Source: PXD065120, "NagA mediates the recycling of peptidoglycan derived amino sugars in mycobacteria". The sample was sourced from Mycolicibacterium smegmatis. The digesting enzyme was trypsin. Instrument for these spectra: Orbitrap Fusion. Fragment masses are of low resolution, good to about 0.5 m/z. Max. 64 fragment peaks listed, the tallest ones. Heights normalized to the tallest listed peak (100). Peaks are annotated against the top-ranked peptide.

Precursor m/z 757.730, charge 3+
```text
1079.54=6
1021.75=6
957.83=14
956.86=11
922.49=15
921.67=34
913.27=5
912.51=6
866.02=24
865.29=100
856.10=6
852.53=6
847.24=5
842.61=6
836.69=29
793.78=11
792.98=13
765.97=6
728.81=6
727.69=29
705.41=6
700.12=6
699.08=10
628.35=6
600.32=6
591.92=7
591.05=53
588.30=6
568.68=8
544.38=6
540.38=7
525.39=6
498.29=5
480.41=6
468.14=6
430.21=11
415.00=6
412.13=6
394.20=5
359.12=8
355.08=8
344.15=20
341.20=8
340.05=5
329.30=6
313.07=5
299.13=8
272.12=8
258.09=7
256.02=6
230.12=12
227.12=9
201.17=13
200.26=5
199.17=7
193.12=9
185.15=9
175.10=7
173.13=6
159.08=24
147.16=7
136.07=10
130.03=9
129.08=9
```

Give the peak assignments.
b2 159.08
y1 175.10
b3 230.12
y2 272.12
b4-H2O 341.20
b8(2+) 344.15
b4 359.12
b5-H2O 412.13
b5 430.21
y10(2+) 540.38
y11(2+) 591.05
b7 600.32
y13(2+) 699.08
y14(2+) 727.69
y15(2+) 792.98
y16(2+) 836.69
y8-NH3 852.53
y17(2+) 865.29
y18(2+) 921.67
y19(2+) 956.86
y20(2+) 1021.75
y10 1079.54

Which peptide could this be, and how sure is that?
TGAEALGSMGTDTPIAVLSARPR
Probability: 0.99
Competing matches: nothing close

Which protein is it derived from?
Ferredoxin-dependent glutamate synthase 1 (MSMEG_6459, A0R684), residues 499 to 521 (shared; other genes: 1).